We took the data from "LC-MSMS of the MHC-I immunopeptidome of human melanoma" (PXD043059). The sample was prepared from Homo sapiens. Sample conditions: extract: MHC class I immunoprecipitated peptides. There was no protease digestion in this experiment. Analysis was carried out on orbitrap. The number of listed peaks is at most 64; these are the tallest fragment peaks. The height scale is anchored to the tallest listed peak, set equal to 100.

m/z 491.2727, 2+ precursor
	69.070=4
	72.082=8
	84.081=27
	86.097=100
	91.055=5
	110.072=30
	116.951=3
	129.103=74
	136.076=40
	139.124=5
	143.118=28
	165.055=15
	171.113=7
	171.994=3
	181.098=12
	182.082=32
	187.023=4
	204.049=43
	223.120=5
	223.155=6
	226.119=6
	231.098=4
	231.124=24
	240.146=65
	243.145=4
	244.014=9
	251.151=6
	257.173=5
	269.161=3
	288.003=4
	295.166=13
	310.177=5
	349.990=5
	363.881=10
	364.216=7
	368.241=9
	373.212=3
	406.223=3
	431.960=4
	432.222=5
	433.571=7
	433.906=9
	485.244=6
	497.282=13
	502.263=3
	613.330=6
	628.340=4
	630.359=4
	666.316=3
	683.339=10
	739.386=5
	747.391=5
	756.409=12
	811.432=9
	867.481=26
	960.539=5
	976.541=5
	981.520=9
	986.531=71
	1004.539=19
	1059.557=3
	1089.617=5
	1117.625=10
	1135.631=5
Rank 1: AVKSTANKY, probability 98%
PTMs: none
Formula: C43H72N12O14
Theoretical neutral mass: 980.5291 Da
Precursor error: +1.8 ppm
Bonds covered: 4 of 8
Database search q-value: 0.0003
Observed mass: 980.531 Da
Stretches of unproven order: A1-V2, S4-N7
Ions assigned:
	69.070=4 [n/a]
	72.082=8 [immonium V]
	84.081=27 [immonium K-NH3]
	86.097=100 [n/a]
	91.055=5 [n/a]
	110.072=30 [n/a]
	116.951=3 [n/a]
	129.103=74 [n/a]
	136.076=40 [immonium Y]
	139.124=5 [n/a]
	143.118=28 [a2]
	165.055=15 [n/a]
	171.113=7 [b2]
	171.994=3 [n/a]
	181.098=12 [n/a]
	182.082=32 [y1]
	187.023=4 [n/a]
	204.049=43 [n/a]
	223.120=5 [n/a]
	223.155=6 [n/a]
	226.119=6 [n/a]
	231.098=4 [n/a]
	231.124=24 [n/a]
	240.146=65 [n/a]
	243.145=4 [n/a]
	244.014=9 [n/a]
	251.151=6 [n/a]
	257.173=5 [n/a]
	269.161=3 [n/a]
	288.003=4 [n/a]
	295.166=13 [n/a]
	310.177=5 [y2]
	349.990=5 [n/a]
	363.881=10 [n/a]
	364.216=7 [n/a]
	368.241=9 [n/a]
	373.212=3 [n/a]
	406.223=3 [y7++]
	431.960=4 [n/a]
	432.222=5 [n/a]
	433.571=7 [n/a]
	433.906=9 [n/a]
	485.244=6 [n/a]
	497.282=13 [n/a]
	502.263=3 [n/a]
	613.330=6 [n/a]
	628.340=4 [n/a]
	630.359=4 [n/a]
	666.316=3 [y6-NH3]
	683.339=10 [y6]
	739.386=5 [n/a]
	747.391=5 [n/a]
	756.409=12 [n/a]
	811.432=9 [y7]
	867.481=26 [n/a]
	960.539=5 [n/a]
	976.541=5 [n/a]
	981.520=9 [n/a]
	986.531=71 [n/a]
	1004.539=19 [n/a]
	1059.557=3 [n/a]
	1089.617=5 [n/a]
	1117.625=10 [n/a]
	1135.631=5 [n/a]